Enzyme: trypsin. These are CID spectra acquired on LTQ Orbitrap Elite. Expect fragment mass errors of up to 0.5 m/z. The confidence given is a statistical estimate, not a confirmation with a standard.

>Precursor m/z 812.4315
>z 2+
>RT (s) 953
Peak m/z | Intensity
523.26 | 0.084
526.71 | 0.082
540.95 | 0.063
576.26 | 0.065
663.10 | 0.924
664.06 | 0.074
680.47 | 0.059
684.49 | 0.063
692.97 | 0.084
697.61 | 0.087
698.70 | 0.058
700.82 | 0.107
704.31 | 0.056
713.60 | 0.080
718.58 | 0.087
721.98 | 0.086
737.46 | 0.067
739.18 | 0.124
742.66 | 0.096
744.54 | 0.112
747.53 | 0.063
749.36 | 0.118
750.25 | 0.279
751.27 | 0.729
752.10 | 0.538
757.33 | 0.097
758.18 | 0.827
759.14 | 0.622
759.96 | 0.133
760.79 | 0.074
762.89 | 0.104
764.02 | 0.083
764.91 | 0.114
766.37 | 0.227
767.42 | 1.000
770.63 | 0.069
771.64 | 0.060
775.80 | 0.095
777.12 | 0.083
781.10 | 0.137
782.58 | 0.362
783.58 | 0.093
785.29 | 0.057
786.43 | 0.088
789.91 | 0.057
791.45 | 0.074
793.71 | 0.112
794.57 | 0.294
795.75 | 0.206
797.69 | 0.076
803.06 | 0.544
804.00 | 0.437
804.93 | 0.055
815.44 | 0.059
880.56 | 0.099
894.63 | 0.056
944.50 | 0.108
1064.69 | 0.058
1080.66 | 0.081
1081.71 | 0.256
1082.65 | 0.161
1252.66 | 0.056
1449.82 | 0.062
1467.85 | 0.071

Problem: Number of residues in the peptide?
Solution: It has 14 residues.

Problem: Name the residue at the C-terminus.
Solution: R, that is, arginine.

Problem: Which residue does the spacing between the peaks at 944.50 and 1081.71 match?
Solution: The residue matching the gap of 137.21 is histidine (H), residue mass 137.06.

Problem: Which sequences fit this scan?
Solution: IGESRHEASIIQQR [0.99]

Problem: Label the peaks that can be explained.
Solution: y6 = 744.54; y7 +A = 815.44; y8 +E = 944.50; y9 +H = 1081.71; y11^2 +SR = 663.10; b6 = 680.47; b8 +EA = 880.56; b10 +SI = 1080.66; b13 +IQQ = 1449.82; y7-18 = 797.69; y9-17 = 1064.69; b7-18 = 791.45; precursor-18^2 = 803.06; y9 13C = 1082.65

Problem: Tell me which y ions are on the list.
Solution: y6, y7, y8, y9 and y11.

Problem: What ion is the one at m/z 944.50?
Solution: The annotation at m/z 944.50 is y8, which stands for the last 8 residues (EASIIQQR), charge 1+.

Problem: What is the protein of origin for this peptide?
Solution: Translation initiation factor IF-2 (EIG94_05980, A0AB74E397), residues 455 to 468 (not unique: other genes encoding it, 1).